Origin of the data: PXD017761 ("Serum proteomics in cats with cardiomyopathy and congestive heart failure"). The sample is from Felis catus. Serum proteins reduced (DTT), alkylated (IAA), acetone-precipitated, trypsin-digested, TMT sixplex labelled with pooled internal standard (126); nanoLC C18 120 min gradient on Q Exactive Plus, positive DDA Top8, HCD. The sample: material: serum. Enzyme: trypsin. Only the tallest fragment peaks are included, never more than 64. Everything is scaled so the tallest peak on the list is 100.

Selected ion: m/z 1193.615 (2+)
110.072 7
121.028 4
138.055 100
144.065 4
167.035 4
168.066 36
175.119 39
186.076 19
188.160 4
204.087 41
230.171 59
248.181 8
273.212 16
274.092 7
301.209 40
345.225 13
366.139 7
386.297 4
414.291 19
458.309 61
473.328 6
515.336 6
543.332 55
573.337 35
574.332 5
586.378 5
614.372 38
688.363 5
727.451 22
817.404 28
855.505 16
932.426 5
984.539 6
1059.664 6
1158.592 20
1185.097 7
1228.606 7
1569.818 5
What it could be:
- (tmt)-ALEALQEEDLIDEDDIAVR - very high, 99%
Monoisotopic mass: 2385.2114 Da
Matched intensity: 66%
Cleavages seen: 15 of 18
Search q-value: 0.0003
Protein match: C4a anaphylatoxin (A0ABI7YU38)
Position in protein: 861-879
Taxon: Felis catus
Precursor neutral mass: 2385.215 Da
Explained peaks:
  175.119 y1
  230.171 cleaved tag
  273.212 a1
  301.209 b1
  345.225 y3
  386.297 a2
  414.291 b2
  458.309 y4
  515.336 a3
  543.332 b3
  573.337 y5
  586.378 a4
  614.372 b4
  688.363 y6
  727.451 b5
  817.404 y7
  855.505 b6
  932.426 y8
  984.539 b7
  1158.592 y10
  1185.097 p-NH3 2+
  1228.606 b9
  1569.818 b12